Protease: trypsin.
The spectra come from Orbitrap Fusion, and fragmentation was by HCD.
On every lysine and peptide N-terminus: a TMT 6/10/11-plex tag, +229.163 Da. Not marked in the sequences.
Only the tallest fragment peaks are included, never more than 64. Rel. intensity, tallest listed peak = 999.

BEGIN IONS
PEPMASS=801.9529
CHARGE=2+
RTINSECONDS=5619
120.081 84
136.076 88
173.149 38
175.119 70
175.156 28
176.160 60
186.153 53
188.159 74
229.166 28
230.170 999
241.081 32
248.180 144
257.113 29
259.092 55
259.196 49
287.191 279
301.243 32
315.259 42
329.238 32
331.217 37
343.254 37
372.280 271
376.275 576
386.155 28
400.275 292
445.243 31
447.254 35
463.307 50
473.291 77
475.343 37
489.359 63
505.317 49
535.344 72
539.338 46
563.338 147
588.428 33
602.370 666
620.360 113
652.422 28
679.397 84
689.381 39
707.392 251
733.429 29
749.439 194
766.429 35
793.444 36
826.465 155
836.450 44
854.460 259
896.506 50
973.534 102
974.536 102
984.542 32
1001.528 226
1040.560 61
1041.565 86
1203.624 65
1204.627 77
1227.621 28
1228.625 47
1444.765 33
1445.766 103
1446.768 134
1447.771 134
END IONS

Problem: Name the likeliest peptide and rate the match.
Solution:
* GIYGSFFPEK	confident

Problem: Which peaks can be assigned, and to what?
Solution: y1 = 376.275, y2 = 505.317, y3 = 602.370, y4 = 749.439, y5 = 896.506, y7 = 1040.560, y8 = 1203.624, b1 = 287.191, b2 = 400.275, b3 = 563.338, b4 = 620.360, b5 = 707.392, b6 = 854.460, b7 = 1001.528, b9 = 1227.621, b5-H2O = 689.381, b6-H2O = 836.450, a1 = 259.196, a2 = 372.280, a3 = 535.344, a5 = 679.397, a6 = 826.465, a7 = 973.534, imm. F = 120.081, imm. Y = 136.076, whole tag = 230.170, a7 isotope = 974.536, y8 isotope = 1204.627

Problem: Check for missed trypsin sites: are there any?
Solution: Zero.

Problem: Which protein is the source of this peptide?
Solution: Epoxide hydrolase (Jheh3, A0A023SGM0), residues 272 to 281.

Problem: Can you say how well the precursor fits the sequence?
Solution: Error in ppm: +3.3 (calculated m/z 801.9502).